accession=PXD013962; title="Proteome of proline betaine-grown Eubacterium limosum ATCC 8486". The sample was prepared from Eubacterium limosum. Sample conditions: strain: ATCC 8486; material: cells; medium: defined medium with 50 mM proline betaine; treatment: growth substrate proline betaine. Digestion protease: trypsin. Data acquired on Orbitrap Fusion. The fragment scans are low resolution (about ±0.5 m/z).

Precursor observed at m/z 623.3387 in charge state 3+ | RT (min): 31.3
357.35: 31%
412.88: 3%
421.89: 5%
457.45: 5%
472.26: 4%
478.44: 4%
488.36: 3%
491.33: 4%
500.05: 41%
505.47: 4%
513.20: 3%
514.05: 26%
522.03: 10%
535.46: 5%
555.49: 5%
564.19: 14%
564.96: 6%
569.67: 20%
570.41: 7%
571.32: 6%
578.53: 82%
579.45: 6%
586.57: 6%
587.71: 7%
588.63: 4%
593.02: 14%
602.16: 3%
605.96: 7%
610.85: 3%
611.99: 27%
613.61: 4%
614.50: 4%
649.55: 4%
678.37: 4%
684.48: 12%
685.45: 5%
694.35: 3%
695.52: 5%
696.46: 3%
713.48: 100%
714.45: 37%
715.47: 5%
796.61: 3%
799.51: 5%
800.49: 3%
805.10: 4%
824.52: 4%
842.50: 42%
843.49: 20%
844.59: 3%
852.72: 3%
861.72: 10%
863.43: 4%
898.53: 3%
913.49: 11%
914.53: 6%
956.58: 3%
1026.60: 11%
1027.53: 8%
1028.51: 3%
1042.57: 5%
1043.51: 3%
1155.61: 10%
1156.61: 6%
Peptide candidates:
* AKEELLDNIEPQDLLK: confident
Modified residues: none; Molecular formula: C82H138N20O29; Calculated mass: 1866.9939 Da; Cleavages seen: 9 of 15; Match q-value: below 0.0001; From protein: ATP-dependent Clp protease ATP-binding subunit ClpX (clpX, A0AAC9QTQ1); Species: Eubacterium limosum; Precursor neutral mass: 1866.994 Da; Order not shown by the fragments: A1-L5, P11-Q12, D13-L14
Fragment matches: 357.35 y6(2+) | 457.45 b8(2+) | 478.44 y8(2+) | 488.36 y4 | 514.05 b9(2+) | 535.46 y9(2+) | 569.67 b10-H2O(2+) or b10-NH3(2+) | 578.53 b10(2+) | 593.02 y10(2+) | 649.55 y11(2+) | 684.48 b6 | 685.45 b6 13C | 713.48 y6 | 714.45 y6 13C | 799.51 b7 | 800.49 b7 13C | 805.10 b14(2+) | 824.52 y7-H2O | 842.50 y7 | 843.49 y7 13C | 861.72 b15(2+) | 913.49 b8 | 914.53 b8 13C | 1026.60 b9 | 1027.53 b9 13C | 1155.61 b10 | 1156.61 b10 13C